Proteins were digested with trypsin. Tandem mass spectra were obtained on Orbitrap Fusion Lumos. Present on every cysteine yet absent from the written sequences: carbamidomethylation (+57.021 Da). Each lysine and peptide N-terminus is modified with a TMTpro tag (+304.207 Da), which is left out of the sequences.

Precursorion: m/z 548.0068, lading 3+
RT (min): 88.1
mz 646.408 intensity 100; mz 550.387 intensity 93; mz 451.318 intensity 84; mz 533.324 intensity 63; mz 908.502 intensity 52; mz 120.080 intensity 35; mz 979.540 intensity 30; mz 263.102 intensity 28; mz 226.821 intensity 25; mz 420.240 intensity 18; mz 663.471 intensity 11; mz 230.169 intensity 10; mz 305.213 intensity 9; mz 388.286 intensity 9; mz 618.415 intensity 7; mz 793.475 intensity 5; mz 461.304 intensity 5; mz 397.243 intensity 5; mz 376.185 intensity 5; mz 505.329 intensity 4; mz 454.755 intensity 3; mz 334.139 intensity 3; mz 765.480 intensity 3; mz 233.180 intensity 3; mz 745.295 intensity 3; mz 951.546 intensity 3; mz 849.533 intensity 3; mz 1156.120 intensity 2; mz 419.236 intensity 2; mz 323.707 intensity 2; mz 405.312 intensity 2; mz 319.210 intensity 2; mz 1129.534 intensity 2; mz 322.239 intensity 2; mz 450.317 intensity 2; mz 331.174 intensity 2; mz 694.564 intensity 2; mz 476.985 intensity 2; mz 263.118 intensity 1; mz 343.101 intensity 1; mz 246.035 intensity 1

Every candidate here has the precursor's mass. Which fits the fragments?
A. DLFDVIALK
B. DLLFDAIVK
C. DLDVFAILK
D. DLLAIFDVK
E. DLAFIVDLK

(B)
Count of matched b and y ions: 3 for A, 10 for B, 3 for C, 5 for D and 3 for E.

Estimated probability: 0.99
Peak labels:
ion	m/z
y1	451.32
y2	550.39
y3	663.47
y5	849.53
b1	420.24
b2	533.32
b3	646.41
b4	793.48
b5	908.50
b6	979.54
a2	505.33
a3	618.42
a4	765.48
a6	951.55
internal FD	263.10
internal FDA	334.14
internal LFD	376.19
Imm-F	120.08
whole tag	305.21